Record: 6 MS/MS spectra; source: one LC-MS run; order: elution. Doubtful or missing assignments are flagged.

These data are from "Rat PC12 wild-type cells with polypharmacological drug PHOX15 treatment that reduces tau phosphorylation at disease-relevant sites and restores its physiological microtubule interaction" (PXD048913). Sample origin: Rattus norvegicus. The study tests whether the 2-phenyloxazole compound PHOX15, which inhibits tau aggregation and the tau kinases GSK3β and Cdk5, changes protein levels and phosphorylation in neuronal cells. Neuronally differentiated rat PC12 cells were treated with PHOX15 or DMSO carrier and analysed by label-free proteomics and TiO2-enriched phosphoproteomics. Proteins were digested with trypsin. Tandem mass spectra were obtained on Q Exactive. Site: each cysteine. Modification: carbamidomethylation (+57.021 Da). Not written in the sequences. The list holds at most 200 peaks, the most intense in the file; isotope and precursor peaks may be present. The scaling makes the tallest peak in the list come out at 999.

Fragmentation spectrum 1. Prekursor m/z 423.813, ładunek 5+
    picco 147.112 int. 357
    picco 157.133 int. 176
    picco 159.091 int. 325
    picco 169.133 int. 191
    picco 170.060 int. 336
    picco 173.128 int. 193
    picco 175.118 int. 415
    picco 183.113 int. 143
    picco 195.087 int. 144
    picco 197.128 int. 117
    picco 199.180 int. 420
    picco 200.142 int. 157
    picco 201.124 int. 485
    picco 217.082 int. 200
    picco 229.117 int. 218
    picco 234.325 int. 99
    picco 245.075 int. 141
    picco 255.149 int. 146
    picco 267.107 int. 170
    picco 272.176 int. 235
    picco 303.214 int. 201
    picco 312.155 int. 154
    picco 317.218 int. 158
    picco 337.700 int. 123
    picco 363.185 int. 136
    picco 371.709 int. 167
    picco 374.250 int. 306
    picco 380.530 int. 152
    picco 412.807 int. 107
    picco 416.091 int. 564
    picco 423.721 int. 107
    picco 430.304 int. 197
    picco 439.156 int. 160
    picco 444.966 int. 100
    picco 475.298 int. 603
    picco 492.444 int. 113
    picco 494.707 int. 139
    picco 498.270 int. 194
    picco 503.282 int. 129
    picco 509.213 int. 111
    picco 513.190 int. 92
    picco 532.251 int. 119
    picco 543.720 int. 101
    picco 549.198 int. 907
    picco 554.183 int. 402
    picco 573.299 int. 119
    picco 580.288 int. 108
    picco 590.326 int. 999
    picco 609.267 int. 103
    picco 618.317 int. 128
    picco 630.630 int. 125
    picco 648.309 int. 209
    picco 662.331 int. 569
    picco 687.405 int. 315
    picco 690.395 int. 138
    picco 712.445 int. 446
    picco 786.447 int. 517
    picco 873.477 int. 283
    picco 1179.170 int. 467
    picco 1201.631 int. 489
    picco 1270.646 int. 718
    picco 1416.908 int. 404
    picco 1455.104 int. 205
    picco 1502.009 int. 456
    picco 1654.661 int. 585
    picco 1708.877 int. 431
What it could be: {"LLDEGHDPVHESPVDTAKR": 0.90}
Intensity explained: 24%
Organism: Rattus norvegicus
Peak annotations:
  175.118 y1
  199.180 a2
  303.214 y2
  312.155 internal-DPV
  374.250 y3
  380.530 y10^3+
  439.156 internal-DEGH
  475.298 y4
  573.299 y5-17
  590.326 y5
  786.447 y7
  873.477 y8

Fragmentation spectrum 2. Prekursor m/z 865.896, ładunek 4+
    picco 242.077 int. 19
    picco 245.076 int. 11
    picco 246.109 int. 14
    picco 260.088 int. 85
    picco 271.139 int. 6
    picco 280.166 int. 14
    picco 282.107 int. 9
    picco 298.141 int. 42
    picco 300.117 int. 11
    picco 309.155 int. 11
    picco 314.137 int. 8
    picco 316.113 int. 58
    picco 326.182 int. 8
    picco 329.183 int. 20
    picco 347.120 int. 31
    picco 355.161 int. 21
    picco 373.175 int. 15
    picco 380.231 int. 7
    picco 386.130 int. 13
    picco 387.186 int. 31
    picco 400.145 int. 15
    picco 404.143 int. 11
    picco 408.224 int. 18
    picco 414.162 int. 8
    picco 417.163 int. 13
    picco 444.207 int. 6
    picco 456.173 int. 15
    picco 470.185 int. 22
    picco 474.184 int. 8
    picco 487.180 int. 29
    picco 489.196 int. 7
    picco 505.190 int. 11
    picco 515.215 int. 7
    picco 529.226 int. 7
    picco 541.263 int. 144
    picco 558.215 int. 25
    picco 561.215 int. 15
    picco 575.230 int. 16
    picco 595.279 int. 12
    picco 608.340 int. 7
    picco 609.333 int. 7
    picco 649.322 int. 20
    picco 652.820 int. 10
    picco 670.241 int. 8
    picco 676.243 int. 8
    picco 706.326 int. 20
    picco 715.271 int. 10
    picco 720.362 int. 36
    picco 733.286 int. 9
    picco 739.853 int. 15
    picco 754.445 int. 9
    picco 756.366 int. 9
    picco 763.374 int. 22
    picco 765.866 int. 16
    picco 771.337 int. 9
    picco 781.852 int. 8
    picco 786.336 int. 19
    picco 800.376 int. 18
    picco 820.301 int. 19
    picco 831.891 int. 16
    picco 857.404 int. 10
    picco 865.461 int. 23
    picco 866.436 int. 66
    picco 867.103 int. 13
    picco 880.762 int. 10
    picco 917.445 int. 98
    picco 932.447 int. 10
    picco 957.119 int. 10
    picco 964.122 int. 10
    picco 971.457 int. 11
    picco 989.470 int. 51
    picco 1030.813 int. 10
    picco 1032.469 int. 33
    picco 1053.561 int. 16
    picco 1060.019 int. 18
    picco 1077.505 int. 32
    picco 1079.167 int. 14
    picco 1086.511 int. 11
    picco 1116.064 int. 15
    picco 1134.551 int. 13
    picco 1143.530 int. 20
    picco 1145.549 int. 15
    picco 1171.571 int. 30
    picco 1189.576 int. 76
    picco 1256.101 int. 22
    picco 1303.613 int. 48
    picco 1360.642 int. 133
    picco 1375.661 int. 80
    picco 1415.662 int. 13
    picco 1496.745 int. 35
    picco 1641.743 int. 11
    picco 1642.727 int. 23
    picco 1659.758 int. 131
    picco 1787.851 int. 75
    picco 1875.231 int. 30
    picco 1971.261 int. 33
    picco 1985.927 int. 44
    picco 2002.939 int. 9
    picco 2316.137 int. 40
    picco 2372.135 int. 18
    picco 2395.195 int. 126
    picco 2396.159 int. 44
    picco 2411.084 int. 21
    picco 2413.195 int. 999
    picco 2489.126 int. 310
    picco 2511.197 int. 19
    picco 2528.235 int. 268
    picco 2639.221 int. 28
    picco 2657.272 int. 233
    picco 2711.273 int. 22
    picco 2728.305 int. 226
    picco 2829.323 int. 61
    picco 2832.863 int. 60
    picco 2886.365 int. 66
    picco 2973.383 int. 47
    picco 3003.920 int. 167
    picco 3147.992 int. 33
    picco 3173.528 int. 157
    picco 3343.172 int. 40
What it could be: {"DLSGDSGTAEDPSLLNTKPSDGGTLDGNQRDEAK": 0.90}
Intensity explained: 60%
Organism: Rattus norvegicus
Peak annotations:
  242.077 internal-SGD-18
  245.076 internal-ED
  246.109 internal-SGT
  260.088 internal-SGD
  282.107 internal-DPS-18
  298.141 b3-18
  300.117 internal-DPS
  316.113 internal-AED
  329.183 y3-18
  347.120 internal-SGDS
  355.161 b4-18
  373.175 b4
  414.162 internal-PSDGG
  417.163 internal-TAED
  444.207 y4-18
  470.185 b5-18
  575.230 b6
  781.852 y15^2+
  786.336 b9-18
  917.445 y8
  1032.469 y9
  1145.549 y10
  1256.101 y24-17^2+
  1303.613 y12
  1360.642 y13
  1641.743 y16-18
  1642.727 y16-17
  1659.758 y16
  1787.851 y17
  1985.927 b20
  2002.939 y19
  2316.137 y22
  2395.195 y23-18
  2396.159 y23-17
  2411.084 b25-18
  2413.195 y23
  2511.197 y24-17
  2528.235 y24
  2639.221 y25-18
  2657.272 y25
  2711.273 y26-17
  2728.305 y26
  2829.323 y27
  2886.365 y28
  2973.383 y29
Probable second peptide in the scan: LSPEPEAAHGSIPGPGVD (2+), giving y4 387.186, y6 541.263, b9 932.447, b10 989.470, b12 1189.576

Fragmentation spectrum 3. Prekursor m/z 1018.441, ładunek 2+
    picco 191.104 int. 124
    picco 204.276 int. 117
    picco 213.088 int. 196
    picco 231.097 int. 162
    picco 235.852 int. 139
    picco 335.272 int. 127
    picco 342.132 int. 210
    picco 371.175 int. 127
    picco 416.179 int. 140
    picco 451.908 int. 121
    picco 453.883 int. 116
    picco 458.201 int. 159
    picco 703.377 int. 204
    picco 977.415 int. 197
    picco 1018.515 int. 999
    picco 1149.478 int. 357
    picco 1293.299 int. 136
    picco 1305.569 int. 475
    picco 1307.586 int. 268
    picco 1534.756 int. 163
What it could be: {"ETEGQWGVTAAEEEEENK": 0.60}
Peak annotations:
  213.088 b2-18
  231.097 b2
  342.132 b3-18
  416.179 internal-TEGQ
  977.415 y8
  1149.478 y10
  1305.569 y12

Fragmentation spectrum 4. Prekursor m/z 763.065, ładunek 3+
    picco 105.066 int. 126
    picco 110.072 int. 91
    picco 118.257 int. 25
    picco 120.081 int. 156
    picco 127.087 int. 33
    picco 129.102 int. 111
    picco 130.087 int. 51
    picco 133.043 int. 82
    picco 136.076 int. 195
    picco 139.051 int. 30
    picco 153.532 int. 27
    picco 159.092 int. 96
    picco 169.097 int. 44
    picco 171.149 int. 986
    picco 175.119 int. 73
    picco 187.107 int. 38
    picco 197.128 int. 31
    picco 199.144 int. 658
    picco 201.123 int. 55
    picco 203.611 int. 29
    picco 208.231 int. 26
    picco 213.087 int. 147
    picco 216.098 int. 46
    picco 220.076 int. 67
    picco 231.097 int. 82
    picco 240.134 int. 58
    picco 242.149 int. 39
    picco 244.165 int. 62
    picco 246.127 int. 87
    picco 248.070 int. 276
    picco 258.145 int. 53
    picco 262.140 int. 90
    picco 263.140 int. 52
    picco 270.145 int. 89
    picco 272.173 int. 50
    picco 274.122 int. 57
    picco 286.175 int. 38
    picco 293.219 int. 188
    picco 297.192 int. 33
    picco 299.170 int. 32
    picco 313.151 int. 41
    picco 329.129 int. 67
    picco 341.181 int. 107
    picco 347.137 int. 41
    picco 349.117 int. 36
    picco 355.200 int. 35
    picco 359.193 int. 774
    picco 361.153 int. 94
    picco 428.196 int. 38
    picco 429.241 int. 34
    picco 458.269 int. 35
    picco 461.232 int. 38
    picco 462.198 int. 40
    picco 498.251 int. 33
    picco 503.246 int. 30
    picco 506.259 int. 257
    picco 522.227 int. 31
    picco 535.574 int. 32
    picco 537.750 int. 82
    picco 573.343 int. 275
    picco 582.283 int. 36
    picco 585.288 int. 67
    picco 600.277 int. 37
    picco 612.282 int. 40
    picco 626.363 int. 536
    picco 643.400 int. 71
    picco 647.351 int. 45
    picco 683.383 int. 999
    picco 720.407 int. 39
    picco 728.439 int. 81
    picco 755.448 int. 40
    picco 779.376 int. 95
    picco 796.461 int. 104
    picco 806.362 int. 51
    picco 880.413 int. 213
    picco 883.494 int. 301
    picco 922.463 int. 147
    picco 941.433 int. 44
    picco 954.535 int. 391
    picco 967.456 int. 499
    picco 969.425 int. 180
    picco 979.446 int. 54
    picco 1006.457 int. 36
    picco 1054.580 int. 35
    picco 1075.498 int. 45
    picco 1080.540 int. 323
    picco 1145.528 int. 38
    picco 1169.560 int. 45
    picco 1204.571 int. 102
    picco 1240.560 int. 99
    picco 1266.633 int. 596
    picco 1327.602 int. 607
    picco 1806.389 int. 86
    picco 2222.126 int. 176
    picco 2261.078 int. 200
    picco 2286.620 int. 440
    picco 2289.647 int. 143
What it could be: {"VVETSSTTEASAAVASLGPAVSPR": 0.90}
Intensity explained: 33%
Organism: Rattus norvegicus
Peak annotations:
  171.149 a2
  175.119 y1
  199.144 b2
  240.134 internal-VAS-18
  242.149 internal-AAV
  258.145 internal-VAS
  272.173 y2
  355.200 internal-SLGP
  429.241 b4
  458.269 y4
  498.251 b5-18
  585.288 b6-18
  626.363 y6
  683.383 y7
  796.461 y8
  883.494 y9
  954.535 y10
  1145.528 b12-18
Probable second peptide in the scan: VVSCLSTCIFPDK (2+), giving y2 262.140, b3 286.175, y3 359.193, y4 506.259, y6 779.376, y8 967.456, y9 1080.540, y11 1327.602

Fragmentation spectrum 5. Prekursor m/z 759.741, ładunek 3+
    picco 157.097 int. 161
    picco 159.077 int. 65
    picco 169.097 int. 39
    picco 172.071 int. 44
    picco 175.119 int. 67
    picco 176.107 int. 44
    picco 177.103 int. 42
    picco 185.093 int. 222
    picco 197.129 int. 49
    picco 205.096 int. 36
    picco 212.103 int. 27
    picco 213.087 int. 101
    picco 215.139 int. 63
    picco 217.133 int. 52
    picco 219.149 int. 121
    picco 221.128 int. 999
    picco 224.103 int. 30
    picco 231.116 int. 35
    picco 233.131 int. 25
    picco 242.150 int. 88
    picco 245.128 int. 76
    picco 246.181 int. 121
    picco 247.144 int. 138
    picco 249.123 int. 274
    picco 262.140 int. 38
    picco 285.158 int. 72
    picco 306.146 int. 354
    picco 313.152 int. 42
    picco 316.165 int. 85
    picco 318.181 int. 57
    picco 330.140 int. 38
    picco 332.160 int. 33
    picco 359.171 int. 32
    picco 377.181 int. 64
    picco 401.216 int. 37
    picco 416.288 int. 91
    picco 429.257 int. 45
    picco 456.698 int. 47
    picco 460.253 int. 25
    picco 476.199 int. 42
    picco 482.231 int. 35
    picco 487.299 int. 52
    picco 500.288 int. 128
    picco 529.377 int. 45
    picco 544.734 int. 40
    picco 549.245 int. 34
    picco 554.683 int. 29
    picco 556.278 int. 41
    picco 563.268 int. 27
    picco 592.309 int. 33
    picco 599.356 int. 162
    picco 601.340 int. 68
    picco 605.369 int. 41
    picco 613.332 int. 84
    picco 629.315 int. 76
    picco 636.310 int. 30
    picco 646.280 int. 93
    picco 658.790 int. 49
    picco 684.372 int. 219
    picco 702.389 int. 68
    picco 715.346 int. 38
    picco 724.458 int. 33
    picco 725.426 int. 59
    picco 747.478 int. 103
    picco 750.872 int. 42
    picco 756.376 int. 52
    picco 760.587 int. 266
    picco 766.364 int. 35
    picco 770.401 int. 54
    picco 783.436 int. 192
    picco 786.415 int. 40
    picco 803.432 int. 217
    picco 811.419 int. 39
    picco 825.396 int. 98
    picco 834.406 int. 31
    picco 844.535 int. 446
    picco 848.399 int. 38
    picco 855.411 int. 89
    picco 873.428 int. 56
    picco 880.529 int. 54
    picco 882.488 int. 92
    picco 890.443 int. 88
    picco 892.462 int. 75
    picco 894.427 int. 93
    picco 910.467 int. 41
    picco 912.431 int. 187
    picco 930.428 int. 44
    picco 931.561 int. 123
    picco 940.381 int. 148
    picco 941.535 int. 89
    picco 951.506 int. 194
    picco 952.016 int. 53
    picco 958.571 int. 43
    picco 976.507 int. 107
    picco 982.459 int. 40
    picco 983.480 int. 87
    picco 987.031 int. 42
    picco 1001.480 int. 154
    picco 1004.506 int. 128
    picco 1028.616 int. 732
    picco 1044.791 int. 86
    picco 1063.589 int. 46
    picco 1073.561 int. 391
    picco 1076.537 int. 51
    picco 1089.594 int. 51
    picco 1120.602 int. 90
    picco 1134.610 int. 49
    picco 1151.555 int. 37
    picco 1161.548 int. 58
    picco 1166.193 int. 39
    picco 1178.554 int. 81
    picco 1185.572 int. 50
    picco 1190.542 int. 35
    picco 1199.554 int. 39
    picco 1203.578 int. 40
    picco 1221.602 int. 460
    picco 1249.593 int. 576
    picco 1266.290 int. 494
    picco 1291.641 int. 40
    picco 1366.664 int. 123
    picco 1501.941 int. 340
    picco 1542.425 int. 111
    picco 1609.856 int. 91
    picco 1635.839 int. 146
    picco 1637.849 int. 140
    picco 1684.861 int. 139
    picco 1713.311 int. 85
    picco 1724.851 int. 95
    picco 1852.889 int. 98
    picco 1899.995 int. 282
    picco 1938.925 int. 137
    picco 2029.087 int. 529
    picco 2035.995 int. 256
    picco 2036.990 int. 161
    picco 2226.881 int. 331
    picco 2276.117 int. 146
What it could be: {"TFGAPRPYNSSAPSPFALAVVK": 0.99}
Intensity explained: 38%
Peak annotations:
  221.128 a2
  231.116 b2-18
  246.181 y2
  249.123 b2
  306.146 b3
  316.165 internal-PFA
  332.160 internal-SPF
  359.171 b4-18
  377.181 b4
  416.288 y4
  500.288 internal-PFALA
  529.377 y5
  599.356 internal-PFALAV
  613.332 internal-PSPFAL
  747.478 y7
  844.535 y8
  873.428 b8-17
  890.443 b8
  931.561 y9
  976.507 a9
  1004.506 b9
  1028.616 y10
  1161.548 b11-17
  1178.554 b11
  1221.602 a12
  1249.593 b12
  2029.087 y20

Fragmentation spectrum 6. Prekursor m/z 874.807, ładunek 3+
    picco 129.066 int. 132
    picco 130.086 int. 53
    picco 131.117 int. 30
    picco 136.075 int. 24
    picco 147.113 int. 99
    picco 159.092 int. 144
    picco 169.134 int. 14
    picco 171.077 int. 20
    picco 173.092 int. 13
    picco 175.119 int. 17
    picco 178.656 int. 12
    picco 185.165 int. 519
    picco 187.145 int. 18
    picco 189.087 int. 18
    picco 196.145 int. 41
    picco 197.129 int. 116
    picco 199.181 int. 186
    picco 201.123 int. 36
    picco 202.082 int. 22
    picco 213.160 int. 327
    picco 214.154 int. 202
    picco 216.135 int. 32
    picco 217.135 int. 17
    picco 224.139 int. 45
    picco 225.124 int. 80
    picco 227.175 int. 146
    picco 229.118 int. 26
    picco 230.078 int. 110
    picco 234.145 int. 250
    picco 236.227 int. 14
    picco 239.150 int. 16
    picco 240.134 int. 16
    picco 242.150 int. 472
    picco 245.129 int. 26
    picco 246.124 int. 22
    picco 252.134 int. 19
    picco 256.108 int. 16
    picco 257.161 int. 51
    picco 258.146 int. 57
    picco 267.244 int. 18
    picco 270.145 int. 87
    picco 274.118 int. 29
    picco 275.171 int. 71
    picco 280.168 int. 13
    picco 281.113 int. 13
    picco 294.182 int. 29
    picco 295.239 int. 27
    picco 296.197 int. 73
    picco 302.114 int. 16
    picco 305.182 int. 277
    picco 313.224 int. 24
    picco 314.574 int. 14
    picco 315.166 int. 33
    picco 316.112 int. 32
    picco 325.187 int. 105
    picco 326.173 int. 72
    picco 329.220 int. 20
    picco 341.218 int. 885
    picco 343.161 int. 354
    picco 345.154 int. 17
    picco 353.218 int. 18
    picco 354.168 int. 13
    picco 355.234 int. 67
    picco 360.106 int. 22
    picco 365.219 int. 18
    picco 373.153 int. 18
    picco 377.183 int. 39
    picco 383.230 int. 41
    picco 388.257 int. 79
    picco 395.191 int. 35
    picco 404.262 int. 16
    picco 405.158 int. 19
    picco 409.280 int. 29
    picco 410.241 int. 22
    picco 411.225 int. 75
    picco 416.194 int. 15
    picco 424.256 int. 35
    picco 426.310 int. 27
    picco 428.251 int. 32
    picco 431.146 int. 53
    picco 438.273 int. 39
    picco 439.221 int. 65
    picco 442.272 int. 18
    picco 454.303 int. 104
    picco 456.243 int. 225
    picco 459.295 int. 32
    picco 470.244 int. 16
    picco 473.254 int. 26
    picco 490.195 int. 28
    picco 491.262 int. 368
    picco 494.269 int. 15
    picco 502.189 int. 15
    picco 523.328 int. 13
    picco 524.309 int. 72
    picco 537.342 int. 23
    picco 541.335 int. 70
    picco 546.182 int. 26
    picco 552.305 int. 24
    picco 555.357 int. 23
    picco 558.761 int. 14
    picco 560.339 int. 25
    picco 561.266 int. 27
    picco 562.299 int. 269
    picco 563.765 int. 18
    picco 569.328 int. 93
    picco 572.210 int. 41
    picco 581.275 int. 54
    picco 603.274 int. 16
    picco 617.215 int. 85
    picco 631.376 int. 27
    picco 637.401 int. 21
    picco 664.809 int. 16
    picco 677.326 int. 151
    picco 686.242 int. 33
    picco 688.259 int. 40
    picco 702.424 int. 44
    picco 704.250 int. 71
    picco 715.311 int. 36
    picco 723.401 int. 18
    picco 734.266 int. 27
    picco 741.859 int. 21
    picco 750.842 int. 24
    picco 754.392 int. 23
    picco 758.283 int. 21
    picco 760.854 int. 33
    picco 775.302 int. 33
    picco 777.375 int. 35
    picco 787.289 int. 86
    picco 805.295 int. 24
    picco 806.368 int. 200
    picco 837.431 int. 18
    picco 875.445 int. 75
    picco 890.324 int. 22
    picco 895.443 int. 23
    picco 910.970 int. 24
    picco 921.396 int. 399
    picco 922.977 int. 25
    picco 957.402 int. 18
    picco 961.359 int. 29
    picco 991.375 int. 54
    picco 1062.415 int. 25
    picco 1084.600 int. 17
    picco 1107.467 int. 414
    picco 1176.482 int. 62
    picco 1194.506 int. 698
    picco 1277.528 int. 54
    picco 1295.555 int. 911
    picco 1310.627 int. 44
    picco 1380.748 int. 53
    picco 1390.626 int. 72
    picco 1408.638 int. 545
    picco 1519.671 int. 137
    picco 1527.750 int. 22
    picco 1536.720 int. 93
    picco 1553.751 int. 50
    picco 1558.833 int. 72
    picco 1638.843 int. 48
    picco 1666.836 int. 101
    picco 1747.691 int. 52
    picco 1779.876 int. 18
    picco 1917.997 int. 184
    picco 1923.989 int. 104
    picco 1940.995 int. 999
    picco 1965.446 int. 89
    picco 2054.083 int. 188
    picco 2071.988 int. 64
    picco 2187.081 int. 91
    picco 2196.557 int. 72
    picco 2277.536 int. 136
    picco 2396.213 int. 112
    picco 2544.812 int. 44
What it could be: {"ILNDLLPFCRPGPEGQLAATALQK": 0.90}
Intensity explained: 27%
Organism: Rattus norvegicus
Peak annotations:
  130.086 y1-17
  147.113 y1
  199.181 a2
  227.175 b2
  252.134 internal-PGP
  257.161 y2-18
  258.146 y2-17
  275.171 y2
  313.224 a3
  315.166 internal-AATA
  341.218 b3
  343.161 internal-LND
  388.257 y3
  405.158 internal-PFC
  428.251 a4
  439.221 b4-17
  442.272 y4-17
  456.243 b4
  459.295 y4
  541.335 a5
  552.305 b5-17
  560.339 y5
  569.328 b5
  631.376 y6
  702.424 y7
  895.443 b16-18^2+
  1380.748 y14
  1923.989 y18-17
  1940.995 y18
  2054.083 y19
  2396.213 y22
Probable second peptide in the scan: VLQLTSWDEDAWASK (2+), giving b2 213.160, y2 234.145, y3 305.182, b4 454.303, y4 491.262, y5 562.299, y6 677.326, y7 806.368, y8 921.396, y9 1107.467, y10 1194.506, y11 1295.555, y12 1408.638